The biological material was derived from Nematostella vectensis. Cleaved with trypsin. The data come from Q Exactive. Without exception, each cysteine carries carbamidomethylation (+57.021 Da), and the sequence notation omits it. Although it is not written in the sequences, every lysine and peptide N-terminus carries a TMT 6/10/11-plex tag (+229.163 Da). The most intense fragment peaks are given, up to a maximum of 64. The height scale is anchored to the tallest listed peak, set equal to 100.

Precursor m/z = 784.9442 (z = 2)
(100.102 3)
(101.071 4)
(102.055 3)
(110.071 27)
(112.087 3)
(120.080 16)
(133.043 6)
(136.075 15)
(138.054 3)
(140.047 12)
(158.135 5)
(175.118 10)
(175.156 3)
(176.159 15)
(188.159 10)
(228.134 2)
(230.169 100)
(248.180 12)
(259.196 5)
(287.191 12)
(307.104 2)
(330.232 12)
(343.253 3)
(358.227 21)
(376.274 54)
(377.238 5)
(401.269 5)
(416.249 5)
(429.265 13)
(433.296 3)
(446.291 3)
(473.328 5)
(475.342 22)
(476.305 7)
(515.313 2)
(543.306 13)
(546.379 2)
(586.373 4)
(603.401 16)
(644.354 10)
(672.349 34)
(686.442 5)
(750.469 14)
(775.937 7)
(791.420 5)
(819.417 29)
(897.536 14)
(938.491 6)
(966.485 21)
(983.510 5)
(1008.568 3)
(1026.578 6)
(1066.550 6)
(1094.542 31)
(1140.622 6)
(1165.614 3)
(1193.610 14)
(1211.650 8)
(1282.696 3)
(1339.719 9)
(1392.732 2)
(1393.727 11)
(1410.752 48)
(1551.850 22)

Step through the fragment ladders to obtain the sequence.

The precursor at m/z 784.9442 with charge 2+ has a neutral mass of 1567.874 Da.

The y ions, taken from the C-terminus, build up from water plus a proton (19.018):
y1 376.274: +357.256 = K(+229.16)
y2 475.342: +99.068 = V
y3 603.401: +128.059 = Q
y4 750.469: +147.068 = F
y5 897.536: +147.067 = F
y6 1026.578: +129.042 = E
y7 1140.622: +114.044 = N
y8 1211.650: +71.028 = A
y9 1282.696: +71.046 = A
Delta mass, final y ion to intact peptide (MH+): 286.19 = G with the terminal +229.16

b series, N-terminal end first, starting from the mass of a proton (1.007):
b1 287.191: +286.184 = G with the terminal +229.16
b2 358.227: +71.036 = A
b3 429.265: +71.038 = A
b4 543.306: +114.041 = N
b5 672.349: +129.043 = E
b6 819.417: +147.068 = F
b7 966.485: +147.068 = F
b8 1094.542: +128.057 = Q
b9 1193.610: +99.068 = V
MH+ - H2O - last b ion: 357.26 = K(+229.16)

The matching peptide is GAANEFFQVK; 1567.876 Da is its calculated mass.

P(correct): 99%
Explained peaks: 101.071 (Imm-Q), 102.055 (Imm-E), 120.080 (Imm-F), 228.134 (QV internal), 230.169 (cleaved tag), 259.196 (a1), 287.191 (b1), 330.232 (a2), 358.227 (b2), 376.274 (y1), 401.269 (a3), 429.265 (b3), 475.342 (y2), 515.313 (a4), 543.306 (b4), 586.373 (y3-NH3), 603.401 (y3), 644.354 (a5), 672.349 (b5), 750.469 (y4), 775.937 (precursor-H2O 2+), 791.420 (a6), 819.417 (b6), 897.536 (y5), 938.491 (a7), 966.485 (b7), 1008.568 (y6-H2O), 1026.578 (y6), 1066.550 (a8), 1094.542 (b8), 1140.622 (y7), 1165.614 (a9), 1193.610 (b9), 1211.650 (y8), 1282.696 (y9)